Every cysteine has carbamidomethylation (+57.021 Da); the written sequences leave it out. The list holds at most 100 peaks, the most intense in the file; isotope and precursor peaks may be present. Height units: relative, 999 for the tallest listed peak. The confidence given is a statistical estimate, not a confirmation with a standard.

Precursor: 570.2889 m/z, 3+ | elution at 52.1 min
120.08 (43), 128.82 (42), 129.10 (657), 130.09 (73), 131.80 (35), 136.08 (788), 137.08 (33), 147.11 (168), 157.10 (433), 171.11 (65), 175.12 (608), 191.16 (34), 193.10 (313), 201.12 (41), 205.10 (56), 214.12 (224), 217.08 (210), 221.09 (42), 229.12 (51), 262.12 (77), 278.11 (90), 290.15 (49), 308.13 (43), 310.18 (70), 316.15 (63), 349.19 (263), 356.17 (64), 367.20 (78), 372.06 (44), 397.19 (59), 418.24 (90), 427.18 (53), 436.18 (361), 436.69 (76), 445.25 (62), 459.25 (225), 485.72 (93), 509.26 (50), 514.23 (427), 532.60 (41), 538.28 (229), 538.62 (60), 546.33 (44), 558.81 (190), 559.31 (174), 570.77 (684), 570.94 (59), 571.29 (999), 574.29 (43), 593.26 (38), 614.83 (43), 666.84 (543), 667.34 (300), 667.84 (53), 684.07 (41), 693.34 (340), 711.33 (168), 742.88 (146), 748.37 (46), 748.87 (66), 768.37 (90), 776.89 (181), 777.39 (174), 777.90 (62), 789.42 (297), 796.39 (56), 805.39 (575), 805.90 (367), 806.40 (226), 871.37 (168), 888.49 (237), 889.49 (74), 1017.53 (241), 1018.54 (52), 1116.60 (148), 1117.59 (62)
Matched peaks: 175.12 is y(1) +R | 290.15 is y(2) +D | 418.24 is y(3) +K | 546.33 is y(4) +K | 789.42 is y(6) +NE | 888.49 is y(7) +V | 1017.53 is y(8) +E | 509.26 is y(8) 2+ | 1116.60 is y(9) +V | 558.81 is y(9) 2+ | 666.84 is y(11) 2+ +SE | 748.37 is y(12) 2+ +Y | 776.89 is y(13) 2+ +G | 805.39 is y(14) 2+ +G | 157.10 is b(2) +VG | 214.12 is b(3) +G | 593.26 is b(6) +YSE | 768.37 is y(13)-NH3 2+ | 796.39 is y(14)-H2O 2+ | 129.10 is a(2) | 193.10 is int(GY-CO) | 201.12 is int(EV-CO) | 217.08 is int(SE) | 221.09 is int(GY) | 229.12 is int(EV) | 278.11 is int(GGY) | 316.15 is int(SEV) | 136.08 is immonium Y | 137.08 is immonium Y isotope | 559.31 is y(9) 2+ isotope | 667.34 is y(11) 2+ isotope | 667.84 is y(11) 2+ 2nd isotope | 748.87 is y(12) 2+ isotope | 777.39 is y(13) 2+ isotope | 805.90 is y(14) 2+ isotope | 806.40 is y(14) 2+ 2nd isotope | 889.49 is y(7) isotope | 1018.54 is y(8) isotope
Sequences that fit:
1. VGGYSEVEVNEKKDR [firm]
Mods: none; Monoisotopic mass: 1707.8428 Da; Precursor mass error: +1.2 ppm; Source protein: Heat shock protein 60 (TRIADDRAFT_54071, B3RR11); Position in protein: 407-421; Observed mass: 1707.845 Da; Order taken from the database: S5-E6, N10-E11

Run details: Source species: Trichoplax sp. H2. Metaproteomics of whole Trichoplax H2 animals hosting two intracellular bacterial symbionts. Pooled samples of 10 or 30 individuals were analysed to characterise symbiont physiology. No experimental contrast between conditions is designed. Conditions of this sample: material: whole animals. Digestion protease: trypsin. MS2 spectra: HCD, acquired on Q Exactive.